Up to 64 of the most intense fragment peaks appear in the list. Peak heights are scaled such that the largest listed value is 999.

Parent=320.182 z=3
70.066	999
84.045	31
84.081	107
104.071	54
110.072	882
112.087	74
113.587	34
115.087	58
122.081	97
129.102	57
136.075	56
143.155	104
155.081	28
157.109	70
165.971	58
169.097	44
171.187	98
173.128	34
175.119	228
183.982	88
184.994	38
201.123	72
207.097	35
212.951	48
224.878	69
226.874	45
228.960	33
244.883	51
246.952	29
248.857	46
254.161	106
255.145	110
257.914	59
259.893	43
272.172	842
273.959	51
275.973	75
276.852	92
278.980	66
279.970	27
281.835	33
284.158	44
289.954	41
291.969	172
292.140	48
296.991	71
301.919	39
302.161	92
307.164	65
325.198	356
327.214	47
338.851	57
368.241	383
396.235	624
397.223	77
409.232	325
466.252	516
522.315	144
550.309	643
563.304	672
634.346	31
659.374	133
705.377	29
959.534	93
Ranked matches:
1. RPAAPGHPR, probability 0.99
Intensity explained: 72% | Bond coverage: 7 of 8 | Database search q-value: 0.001 | Protein: Ubiquitin domain-containing protein 1 (UBTD1, Q9HAC8) | Position in protein: 12-20 | Precursor neutral mass: 957.524 Da | Residues whose order the peaks leave open: R1-P2
Annotation:
175.119,y1
272.172,y2
409.232,y3
466.252,y4
563.304,y5
634.346,y6
705.377,y7
254.161,b2
325.198,b3
396.235,b4
550.309,b6
157.109,y1-H2O
255.145,y2-NH3
368.241,a4
522.315,a6
155.081,PG internal
169.097,PA internal
292.140,PGH internal
70.066,P immonium
110.072,H immonium
112.087,R-NH3 immonium

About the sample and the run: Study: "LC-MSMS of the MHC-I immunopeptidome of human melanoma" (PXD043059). Species of origin: Homo sapiens. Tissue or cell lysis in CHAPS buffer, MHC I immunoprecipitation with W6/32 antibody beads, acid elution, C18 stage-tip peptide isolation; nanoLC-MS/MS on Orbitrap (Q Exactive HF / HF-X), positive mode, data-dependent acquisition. Recorded for this sample: extract: MHC class I immunoprecipitated peptides. The spectra come from peptides that were not subjected to protease digestion.